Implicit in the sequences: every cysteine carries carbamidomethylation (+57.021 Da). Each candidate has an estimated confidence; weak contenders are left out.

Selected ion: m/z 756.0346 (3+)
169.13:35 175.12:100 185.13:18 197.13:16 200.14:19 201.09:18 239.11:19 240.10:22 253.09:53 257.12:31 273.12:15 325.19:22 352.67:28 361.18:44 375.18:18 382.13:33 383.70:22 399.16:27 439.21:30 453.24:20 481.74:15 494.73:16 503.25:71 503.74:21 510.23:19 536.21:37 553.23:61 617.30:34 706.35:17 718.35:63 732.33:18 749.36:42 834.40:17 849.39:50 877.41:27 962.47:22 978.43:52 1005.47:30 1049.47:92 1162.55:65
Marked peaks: y1 = 175.12; y10 = 1049.47; y11 = 1162.55; y7 = 718.35; b4 = 553.23; b2 = 253.09; y9 = 978.43; y8 = 849.39; b6 = 749.36; b4-17 = 536.21; internal PV-28 = 169.13; y6 = 617.30; b3 = 382.13; internal QQ = 257.12; b8 = 1005.47; b7(2+) = 439.21; b7 = 877.41; internal PVQ = 325.19; internal PVQQ = 453.24; internal IA = 185.13; b6-17 = 732.33; internal AE = 201.09; b6(2+) = 375.18; internal PV = 197.13; b8-17(2+) = 494.73; y2-17 = 273.12
Proposed sequence: DHEK(+43.01)PVQQVIAEMTNGGVDR (90%)
Mods: carbamylation on K4; Theoretical neutral mass: 2265.0808 Da; Intensity explained: 73%; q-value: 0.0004; Measured neutral mass: 2265.082 Da

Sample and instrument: Digestion was done with trypsin. Fragmentation type: HCD.